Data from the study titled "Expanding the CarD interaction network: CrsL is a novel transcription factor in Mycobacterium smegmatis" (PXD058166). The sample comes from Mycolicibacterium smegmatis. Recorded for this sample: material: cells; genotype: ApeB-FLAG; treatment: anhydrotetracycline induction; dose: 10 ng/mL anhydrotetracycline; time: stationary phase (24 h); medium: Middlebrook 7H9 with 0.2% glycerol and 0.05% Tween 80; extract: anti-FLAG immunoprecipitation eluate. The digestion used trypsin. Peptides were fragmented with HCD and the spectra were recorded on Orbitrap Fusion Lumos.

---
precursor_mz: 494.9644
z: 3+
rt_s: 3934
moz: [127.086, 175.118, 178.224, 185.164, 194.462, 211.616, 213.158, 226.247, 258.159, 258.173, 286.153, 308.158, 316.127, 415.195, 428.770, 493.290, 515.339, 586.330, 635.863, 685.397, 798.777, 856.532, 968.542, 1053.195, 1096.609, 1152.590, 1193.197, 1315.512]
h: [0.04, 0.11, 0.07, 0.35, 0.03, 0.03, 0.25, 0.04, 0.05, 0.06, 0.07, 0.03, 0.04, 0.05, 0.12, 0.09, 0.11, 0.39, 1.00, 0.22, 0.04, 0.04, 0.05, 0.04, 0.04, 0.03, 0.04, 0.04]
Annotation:
175.12 → y(1)
185.16 → a(2)
213.16 → b(2)
258.16 → internal VW-CO
258.17 → y(4)++
286.15 → internal VW
316.13 → internal WE
415.20 → internal VWE
428.77 → y(7)++
493.29 → y(8)++
515.34 → y(4)
586.33 → y(9)++
635.86 → y(10)++
685.40 → y(11)++
856.53 → y(7)
968.54 → b(8)
Putative IDs:
- IVVWELIDALRR, probability 0.99
Molecular formula: C69H115N19O17 | Monoisotopic mass: 1481.8718 Da | Precursor mass error: -0.3 ppm | Cleavages seen: 7 of 11 | Source protein: ABC transporter ATP-binding protein (MSMEI_3040, I7GAI5) | Location: 183-194 | Species: Mycolicibacterium smegmatis | Order not fixed by the main ion series: L6-D8, A9-R11